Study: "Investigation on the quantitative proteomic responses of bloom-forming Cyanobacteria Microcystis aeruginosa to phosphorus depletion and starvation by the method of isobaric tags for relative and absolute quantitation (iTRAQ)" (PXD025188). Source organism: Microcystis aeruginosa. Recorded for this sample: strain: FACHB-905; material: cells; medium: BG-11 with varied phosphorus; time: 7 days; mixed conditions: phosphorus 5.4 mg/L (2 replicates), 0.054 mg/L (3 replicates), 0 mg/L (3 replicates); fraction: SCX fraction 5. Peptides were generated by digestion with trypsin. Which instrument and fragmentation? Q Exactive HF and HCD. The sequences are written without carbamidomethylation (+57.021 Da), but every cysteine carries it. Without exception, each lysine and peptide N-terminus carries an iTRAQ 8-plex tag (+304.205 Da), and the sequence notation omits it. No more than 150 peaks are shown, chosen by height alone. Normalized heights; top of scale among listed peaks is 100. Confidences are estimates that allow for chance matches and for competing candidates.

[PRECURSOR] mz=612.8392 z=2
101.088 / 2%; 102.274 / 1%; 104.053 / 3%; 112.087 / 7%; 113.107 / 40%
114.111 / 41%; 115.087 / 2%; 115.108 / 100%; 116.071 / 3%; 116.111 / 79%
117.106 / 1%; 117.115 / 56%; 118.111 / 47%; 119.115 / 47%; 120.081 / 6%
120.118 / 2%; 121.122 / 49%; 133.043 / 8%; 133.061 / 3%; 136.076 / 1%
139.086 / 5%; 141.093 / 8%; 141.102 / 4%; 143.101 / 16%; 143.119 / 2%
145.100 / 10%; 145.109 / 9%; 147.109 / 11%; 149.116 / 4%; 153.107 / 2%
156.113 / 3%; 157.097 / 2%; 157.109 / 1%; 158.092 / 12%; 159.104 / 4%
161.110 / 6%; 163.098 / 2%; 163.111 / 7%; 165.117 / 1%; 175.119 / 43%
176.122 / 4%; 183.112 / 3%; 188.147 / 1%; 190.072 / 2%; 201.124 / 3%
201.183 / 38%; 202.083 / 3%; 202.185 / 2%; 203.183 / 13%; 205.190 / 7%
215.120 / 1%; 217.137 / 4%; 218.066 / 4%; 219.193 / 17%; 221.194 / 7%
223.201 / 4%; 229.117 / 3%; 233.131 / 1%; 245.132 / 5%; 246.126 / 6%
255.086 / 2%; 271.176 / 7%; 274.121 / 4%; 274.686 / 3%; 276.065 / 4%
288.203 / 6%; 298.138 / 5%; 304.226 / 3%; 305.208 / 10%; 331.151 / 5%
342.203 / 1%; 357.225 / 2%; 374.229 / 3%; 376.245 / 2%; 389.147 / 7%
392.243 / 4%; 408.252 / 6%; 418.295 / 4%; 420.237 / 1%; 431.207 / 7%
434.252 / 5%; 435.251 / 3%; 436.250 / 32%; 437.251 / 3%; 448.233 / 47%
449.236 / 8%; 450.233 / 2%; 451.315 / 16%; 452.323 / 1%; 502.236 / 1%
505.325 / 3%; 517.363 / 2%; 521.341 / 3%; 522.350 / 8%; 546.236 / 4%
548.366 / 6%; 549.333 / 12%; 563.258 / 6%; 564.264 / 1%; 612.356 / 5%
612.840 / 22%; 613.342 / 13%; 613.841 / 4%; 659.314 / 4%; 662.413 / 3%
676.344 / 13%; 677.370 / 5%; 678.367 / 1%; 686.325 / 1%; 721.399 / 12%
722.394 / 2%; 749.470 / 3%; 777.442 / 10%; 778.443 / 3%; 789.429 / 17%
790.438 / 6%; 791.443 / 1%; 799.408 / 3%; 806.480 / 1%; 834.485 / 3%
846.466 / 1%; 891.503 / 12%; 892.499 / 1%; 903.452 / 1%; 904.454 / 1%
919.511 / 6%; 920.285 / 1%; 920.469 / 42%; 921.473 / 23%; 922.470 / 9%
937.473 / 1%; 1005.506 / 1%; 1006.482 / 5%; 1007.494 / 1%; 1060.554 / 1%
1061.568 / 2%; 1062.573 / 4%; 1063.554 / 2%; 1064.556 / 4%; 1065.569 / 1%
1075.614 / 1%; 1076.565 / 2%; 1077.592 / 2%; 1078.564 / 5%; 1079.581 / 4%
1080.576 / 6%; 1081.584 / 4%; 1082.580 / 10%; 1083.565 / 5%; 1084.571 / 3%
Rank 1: MILDCLR
ID confidence: 0.99
Modified residues: only the fixed ones
Molecular formula: C45[13C]7H93N14[15N]O14S2
Calculated monoisotopic mass: 1223.6673 Da
Mass error: -2.8 ppm
Explained intensity: 59%
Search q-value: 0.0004
Protein: Glycogen operon protein GlgX homolog (MAE_35070, B0JMP4)
Position in protein: 320-326
Organism: Microcystis aeruginosa
Observed mass: 1223.664 Da
Residues the ladder does not order: none
Fragment ions: imm(M) at 104.053; imm(R-NH3) at 112.087; tag reporter at 113.107; tag reporter at 114.111; tag reporter at 115.108; tag reporter at 116.111; tag reporter at 117.106; tag reporter at 117.115; tag reporter at 118.111; tag reporter at 119.115; tag reporter at 120.118; tag reporter at 121.122; imm(C(cam)) at 133.043; y1-H2O at 157.109; y1-NH3 at 158.092; y1 at 175.119; y1 isotope at 176.122; y2-NH3 at 271.176; y2 at 288.203; int. ILD at 342.203; int. LDC at 389.147; a1 at 408.252; y3-NH3 at 431.207; b1 at 436.250; b1 isotope at 437.251; y3 at 448.233; y3 isotope at 449.236; a2 at 521.341; y4-NH3 at 546.236; b2 at 549.333; y4 at 563.258; y4 isotope at 564.264; prec²⁺ at 612.840; prec²⁺ isotope at 613.342; prec²⁺ 2nd isotope at 613.841; y5-NH3 at 659.314; b3 at 662.413; y5 at 676.344; b4 at 777.442; b4 isotope at 778.443; y6 at 789.429; y6 isotope at 790.438; y6 2nd isotope at 791.443; b5 at 937.473